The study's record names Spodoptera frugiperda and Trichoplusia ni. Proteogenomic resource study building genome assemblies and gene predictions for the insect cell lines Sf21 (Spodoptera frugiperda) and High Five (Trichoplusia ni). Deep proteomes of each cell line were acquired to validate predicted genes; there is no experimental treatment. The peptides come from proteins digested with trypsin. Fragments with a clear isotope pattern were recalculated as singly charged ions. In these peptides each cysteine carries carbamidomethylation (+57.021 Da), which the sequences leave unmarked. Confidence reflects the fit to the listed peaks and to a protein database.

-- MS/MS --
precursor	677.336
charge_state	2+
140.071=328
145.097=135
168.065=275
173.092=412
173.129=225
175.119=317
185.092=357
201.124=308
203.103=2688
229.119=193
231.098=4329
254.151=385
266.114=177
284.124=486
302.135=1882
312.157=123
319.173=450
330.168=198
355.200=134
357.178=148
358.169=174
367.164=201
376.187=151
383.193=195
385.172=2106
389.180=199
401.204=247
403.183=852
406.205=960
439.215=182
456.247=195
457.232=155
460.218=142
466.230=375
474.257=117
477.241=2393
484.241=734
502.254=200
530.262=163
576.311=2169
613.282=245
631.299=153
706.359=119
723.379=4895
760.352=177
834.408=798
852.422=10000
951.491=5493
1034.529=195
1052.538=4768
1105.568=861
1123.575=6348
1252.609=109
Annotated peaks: 145.097: internal AT-CO, 173.092: internal AT, 173.129: internal TV-CO, 175.119: y1, 201.124: internal TV, 203.103: a2, 229.119: internal VE, 231.098: b2, 284.124: b3-H2O, 302.135: b3, 312.157: internal TVE-H2O, 319.173: y3, 330.168: internal TVE, 376.187: internal VEF, 385.172: b4-H2O, 389.180: y4-NH3, 401.204: internal EATV, 403.183: b4, 406.205: y4, 460.218: y5-NH3, 474.257: a5, 477.241: y5, 484.241: b5-H2O, 502.254: b5, 576.311: y6, 613.282: b6-H2O, 631.299: b6, 706.359: y7-NH3, 723.379: y7, 760.352: b7-H2O, 834.408: y8-H2O, 852.422: y8, 951.491: y9, 1034.529: y10-H2O, 1052.538: y10, 1105.568: y11-H2O, 1123.575: y11, 1252.609: y12
Interpretation: TEATVEFVASGSR
Reliability: firm
Calculated monoisotopic mass: 1352.6572 Da | Share of listed intensity explained: 94% | Bond coverage: 11 of 12 | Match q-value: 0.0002 | Observed mass: 1352.657 Da